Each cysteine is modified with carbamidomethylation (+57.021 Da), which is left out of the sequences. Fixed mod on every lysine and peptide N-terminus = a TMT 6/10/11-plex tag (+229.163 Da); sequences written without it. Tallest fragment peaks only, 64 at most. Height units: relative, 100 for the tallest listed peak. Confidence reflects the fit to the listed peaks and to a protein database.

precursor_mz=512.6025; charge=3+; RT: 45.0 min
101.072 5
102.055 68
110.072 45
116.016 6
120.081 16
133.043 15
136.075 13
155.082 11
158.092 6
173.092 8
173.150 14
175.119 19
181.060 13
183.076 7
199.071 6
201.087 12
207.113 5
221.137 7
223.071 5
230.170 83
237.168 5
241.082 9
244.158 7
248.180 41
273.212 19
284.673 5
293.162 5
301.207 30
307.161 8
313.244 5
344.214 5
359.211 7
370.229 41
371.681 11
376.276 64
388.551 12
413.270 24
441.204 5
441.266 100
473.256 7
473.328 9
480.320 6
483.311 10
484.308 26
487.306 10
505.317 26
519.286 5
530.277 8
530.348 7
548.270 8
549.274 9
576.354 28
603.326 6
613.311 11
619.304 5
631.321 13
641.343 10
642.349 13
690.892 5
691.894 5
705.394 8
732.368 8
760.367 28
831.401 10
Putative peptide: GGEGTEAEAEK
Confidence: 99%
Alternative assignments: nothing close
PTMs: only the fixed ones
Matched intensity: 37%
Cleavages seen: 9 of 10
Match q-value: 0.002
From protein: Metallothionein (MT-III, A0A8C0M654)
Residues whose order the peaks leave open: G1-G2
Ion assignments:
- 230.170: cleaved tag
- 102.055: imm E
- 376.276: y1+
- 576.354: y3+
- 760.367: b6+
- 505.317: y2+
- 631.321: b5+
- 613.311: b5-H2O+
- 487.306: y2-H2O+
- 831.401: b7+
- 530.277: b4+
- 705.394: y4+
- 732.368: a6+
- 473.256: b3+
- 244.158: y2-H2O++
- 603.326: a5+
- 344.214: b2+

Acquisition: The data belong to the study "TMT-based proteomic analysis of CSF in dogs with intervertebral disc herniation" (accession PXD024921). Taxonomy: Canis lupus familiaris. The sample: material: cerebrospinal fluid; multiplexed groups: intervertebral disc herniation and healthy control, with pooled internal standard. Cleavage enzyme: trypsin. The spectra were recorded on Q Exactive Plus.